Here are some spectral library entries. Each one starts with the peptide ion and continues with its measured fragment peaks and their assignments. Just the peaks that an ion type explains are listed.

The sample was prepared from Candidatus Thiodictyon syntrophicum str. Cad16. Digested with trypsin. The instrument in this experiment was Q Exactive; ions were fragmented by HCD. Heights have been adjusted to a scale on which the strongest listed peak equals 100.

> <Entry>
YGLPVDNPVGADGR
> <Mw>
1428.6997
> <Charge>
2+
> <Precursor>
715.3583
|peak_mz|intensity|assignment|
|---:|---:|---:|
|548.770|100|y11++|
|671.344|94|y7+|
|1096.536|86|y11+|
|900.414|61|y9+|
|232.139|52|y2+|
|785.389|44|y8+|
|169.133|42|internal PV-CO|
|221.091|37|b2+|
|475.224|25|y5+|
|312.154|22|internal PVD|
|197.128|22|internal PV|
|426.197|20|internal PVDN|
|999.485|18|y10+|
|136.075|16|imm(Y)|
|574.294|13|y6+|
|605.312|5|y12++|
|530.295|4|b5+|
|347.166|4|y3+|
|539.766|4|y11-H2O++|
|175.118|4|y1+|
|336.174|4|y7++|
|458.199|4|y5-NH3+|
|334.173|4|b3+|
|768.357|3|y8-NH3+|
|211.143|3|internal LP|
$$$$
P(correct): 0.99

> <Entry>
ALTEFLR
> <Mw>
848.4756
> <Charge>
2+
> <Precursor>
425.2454
|peak_mz|intensity|assignment|
|---:|---:|---:|
|665.362|100|y5+|
|157.134|66|a2+|
|435.272|43|y3+|
|564.315|23|y4+|
|175.119|22|y1+|
|185.129|17|b2+|
|231.098|13|internal TE|
|380.721|8|y6-H2O++|
|418.245|8|y3-NH3+|
|120.081|6|imm(F)|
|203.103|6|internal TE-CO|
|271.177|6|y2-NH3+|
|288.203|6|y2+|
|546.304|3|y4-H2O+|
|416.240|3|precursor-H2O++|
|647.354|3|y5-H2O+|
|378.166|2|internal TEF|
|158.093|2|y1-NH3+|
|213.087|2|internal TE-H2O|
|286.177|2|b3+|
$$$$
P(correct): 0.99

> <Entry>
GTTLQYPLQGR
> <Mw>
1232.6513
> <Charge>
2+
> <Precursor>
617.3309
|peak_mz|intensity|assignment|
|---:|---:|---:|
|570.333|100|y5+|
|733.397|90|y6+|
|242.113|44|b3-H2O+|
|861.453|34|y7+|
|844.429|21|y7-NH3+|
|232.139|9|y2+|
|974.535|9|y8+|
|373.206|7|b4+|
|242.149|7|internal LQ|
|136.075|6|imm(Y)|
|260.123|6|b3+|
|345.211|5|a4+|
|277.154|5|y5-NH3++|
|141.065|4|b2-H2O+|
|175.118|4|y1+|
$$$$
P(correct): 0.99

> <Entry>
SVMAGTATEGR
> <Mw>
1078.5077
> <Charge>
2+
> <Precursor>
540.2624
|peak_mz|intensity|assignment|
|---:|---:|---:|
|691.336|100|y7+|
|762.374|83|y8+|
|159.112|78|a2+|
|893.413|70|y9+|
|187.107|45|b2+|
|533.268|32|y5+|
|318.148|22|b3+|
|634.316|10|y6+|
|232.140|10|y2+|
|203.085|10|internal MA|
|175.090|7|internal MA-CO|
$$$$
P(correct): 0.99